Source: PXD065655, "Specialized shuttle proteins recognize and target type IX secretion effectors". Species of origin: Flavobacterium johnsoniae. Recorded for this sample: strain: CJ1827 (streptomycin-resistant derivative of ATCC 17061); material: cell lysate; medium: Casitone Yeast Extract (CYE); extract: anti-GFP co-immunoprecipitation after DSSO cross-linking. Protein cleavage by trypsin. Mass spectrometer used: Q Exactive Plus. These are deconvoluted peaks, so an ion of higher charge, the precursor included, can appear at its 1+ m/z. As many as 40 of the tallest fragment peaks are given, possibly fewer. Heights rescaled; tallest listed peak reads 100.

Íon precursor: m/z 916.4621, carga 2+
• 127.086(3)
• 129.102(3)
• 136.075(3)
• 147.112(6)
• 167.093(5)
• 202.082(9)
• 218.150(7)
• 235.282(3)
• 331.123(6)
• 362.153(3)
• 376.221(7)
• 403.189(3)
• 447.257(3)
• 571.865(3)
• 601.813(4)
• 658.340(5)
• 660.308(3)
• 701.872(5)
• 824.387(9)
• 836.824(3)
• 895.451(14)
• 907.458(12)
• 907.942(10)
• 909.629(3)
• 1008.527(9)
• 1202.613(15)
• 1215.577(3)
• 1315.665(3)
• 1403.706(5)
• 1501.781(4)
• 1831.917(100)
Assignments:
ion	m/z
y1	147.112
y2	218.150
y4	376.221
y5	447.257
y9	895.451
y10	1008.527
y11	1202.613
y11²⁺	601.813
y13²⁺	701.872
y14	1501.781
b2	202.082
b3	331.123
b7	824.387
b10	1215.577
y1-H2O	129.102
precursor-H2O²⁺	907.458
precursor-NH3²⁺	907.942
precursor	1831.917
Imm-Y	136.075
Proposed peptide: NSEVSLH[Carbamidomethyl]IYDVAAGTAK, probability 0.90
Monoisotopic mass: 1830.9112 Da
Precursor error: -0.8 ppm
Intensity explained: 85%
Backbone bonds with an ion: 11 of 16
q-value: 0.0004
From protein: Dipeptidyl-peptidase-4 (SAMN05444388_101522, A0A1M5GQZ5)
Residues: 247-263
Protein's organism: Flavobacterium johnsoniae
Stretches of unproven order: N1-S2, S5-L6, Y9-D10, V11-A12, G14-T15